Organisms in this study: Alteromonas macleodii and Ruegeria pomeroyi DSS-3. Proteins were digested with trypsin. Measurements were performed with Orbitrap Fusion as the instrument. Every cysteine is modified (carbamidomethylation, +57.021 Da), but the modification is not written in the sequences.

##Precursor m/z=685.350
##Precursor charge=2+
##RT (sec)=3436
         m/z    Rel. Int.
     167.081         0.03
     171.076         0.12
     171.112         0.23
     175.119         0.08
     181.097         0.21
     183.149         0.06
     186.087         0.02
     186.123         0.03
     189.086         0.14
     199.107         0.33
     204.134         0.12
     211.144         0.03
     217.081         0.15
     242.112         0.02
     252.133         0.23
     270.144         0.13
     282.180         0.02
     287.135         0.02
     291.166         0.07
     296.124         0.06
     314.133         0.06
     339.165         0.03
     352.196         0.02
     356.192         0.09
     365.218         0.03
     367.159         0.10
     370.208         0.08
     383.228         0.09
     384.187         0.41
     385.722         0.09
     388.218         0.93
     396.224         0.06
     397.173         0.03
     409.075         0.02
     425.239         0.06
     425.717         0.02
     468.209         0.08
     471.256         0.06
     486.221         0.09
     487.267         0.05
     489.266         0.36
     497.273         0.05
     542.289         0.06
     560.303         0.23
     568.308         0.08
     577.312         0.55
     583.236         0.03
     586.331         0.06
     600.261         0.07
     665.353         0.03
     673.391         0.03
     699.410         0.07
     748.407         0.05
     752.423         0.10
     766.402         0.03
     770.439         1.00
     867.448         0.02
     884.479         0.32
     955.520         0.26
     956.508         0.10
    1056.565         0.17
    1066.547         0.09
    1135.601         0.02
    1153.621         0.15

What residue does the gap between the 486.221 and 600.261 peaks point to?
Observed 114.040, residue mass 114.043, matched to asparagine (N).

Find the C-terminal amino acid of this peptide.
K = lysine.

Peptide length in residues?
The peptide has 14 residues.

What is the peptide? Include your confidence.
TDPTANPLATPSGK
Certainty: firm

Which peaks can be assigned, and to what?
171.11 internal-PT-CO
181.10 internal-PT-H2O
183.15 internal-PL-CO
186.09 internal-AN
186.12 y2-H2O
189.09 a2
199.11 internal-PT
204.13 y2
211.14 internal-PL
217.08 b2
242.11 internal-PSG
252.13 internal-PTA-H2O
270.14 internal-PTA
282.18 internal-PLA
287.14 internal-TAN
291.17 y3
296.12 b3-H2O
314.13 b3
370.21 y4-H2O
383.23 internal-PLAT
384.19 internal-PTAN
385.72 y8++
388.22 y4
396.22 internal-ANPL
397.17 b4-H2O
468.21 b5-H2O
471.26 y5-H2O
486.22 b5
489.27 y5
542.29 y6-H2O
560.30 y6
568.31 y12-H2O++
577.31 y12++
583.24 b6-NH3
600.26 b6
673.39 y7
752.42 y8-H2O
770.44 y8
867.45 y9-NH3
884.48 y9
955.52 y10
1056.57 y11
1135.60 y12-H2O
1153.62 y12

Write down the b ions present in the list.
b2, b3, b5 and b6.

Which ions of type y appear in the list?
y2, y3, y4, y5, y6, y7, y8, y9, y10, y11 and y12.

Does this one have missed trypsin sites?
No site was missed.